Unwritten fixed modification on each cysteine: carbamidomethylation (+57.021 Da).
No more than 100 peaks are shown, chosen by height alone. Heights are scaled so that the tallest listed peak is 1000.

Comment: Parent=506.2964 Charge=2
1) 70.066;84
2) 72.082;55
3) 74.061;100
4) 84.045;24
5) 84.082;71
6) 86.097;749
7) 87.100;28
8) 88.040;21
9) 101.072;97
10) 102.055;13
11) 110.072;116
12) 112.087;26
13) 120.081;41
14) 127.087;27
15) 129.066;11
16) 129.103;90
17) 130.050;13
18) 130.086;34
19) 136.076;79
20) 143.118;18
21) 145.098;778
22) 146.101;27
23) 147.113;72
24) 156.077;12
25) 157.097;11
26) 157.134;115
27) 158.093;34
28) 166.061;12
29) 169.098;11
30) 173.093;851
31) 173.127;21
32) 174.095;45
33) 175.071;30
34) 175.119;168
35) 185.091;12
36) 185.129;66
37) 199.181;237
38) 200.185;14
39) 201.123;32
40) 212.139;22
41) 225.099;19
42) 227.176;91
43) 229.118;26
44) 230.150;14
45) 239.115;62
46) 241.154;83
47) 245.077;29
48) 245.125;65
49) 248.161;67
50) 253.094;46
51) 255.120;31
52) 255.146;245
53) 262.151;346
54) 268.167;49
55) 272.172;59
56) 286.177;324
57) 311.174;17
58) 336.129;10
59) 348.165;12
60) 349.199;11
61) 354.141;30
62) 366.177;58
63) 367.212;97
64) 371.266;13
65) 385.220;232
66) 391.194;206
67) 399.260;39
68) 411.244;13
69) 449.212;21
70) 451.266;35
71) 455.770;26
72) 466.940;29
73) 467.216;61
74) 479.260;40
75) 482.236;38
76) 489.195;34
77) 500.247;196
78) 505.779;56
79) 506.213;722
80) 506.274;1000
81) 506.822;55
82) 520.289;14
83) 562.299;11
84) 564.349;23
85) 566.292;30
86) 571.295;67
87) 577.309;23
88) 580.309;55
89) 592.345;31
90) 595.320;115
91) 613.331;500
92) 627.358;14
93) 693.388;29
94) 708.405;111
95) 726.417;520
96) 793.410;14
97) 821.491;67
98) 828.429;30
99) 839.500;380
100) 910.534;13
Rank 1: TALLLDHTK
Certainty: 0.99
Other candidates: none found
Precursor mass error: +2.2 ppm | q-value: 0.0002 | Organism: Sordaria macrospora | Measured neutral mass: 1010.578 Da | Residues the ladder does not order: none
Assignments: 147.113 is y1 | 248.161 is y2 | 385.220 is y3 | 500.247 is y4 | 613.331 is y5 | 726.417 is y6 | 839.500 is y7 | 910.534 is y8 | 455.770 is y8^2+ | 173.093 is b2 | 286.177 is b3 | 399.260 is b4 | 129.103 is y1-18 | 130.086 is y1-17 | 230.150 is y2-18 | 367.212 is y3-18 | 482.236 is y4-18 | 595.320 is y5-18 | 708.405 is y6-18 | 821.491 is y7-18 | 411.244 is y7-18^2+ | 268.167 is b3-18 | 74.061 is a1 | 145.098 is a2 | 371.266 is a4 | 157.134 is int AL-28 | 185.129 is int AL | 199.181 is int LL-28 | 201.123 is int LD-28 | 225.099 is int DH-28 | 227.176 is int LL | 229.118 is int LD | 239.115 is int HT | 253.094 is int DH | 336.129 is int DHT-18 | 354.141 is int DHT | 366.177 is int LDH | 479.260 is int LLDH | 84.082 is imm(K-17) | 86.097 is imm(L/I) | 88.040 is imm(D) | 110.072 is imm(H) | 87.100 is imm(L/I) isotope | 146.101 is a2 isotope | 174.095 is b2 isotope | 200.185 is int LL-28 isotope

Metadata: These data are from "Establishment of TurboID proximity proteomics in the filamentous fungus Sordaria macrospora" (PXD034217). Organism: Sordaria macrospora. The sample: material: mycelium; medium: Sordaria Westergaard's medium with 50 nM biotin and 40 mg/L arginine; time: 4 days growth; treatment: biotin boost 10 µM, 30 min; extract: biotin affinity purification (Strep-Tactin). Proteins were subjected to digestion with trypsin. Source instrument: Q Exactive HF. Note that fragments of known charge are reported as if singly charged.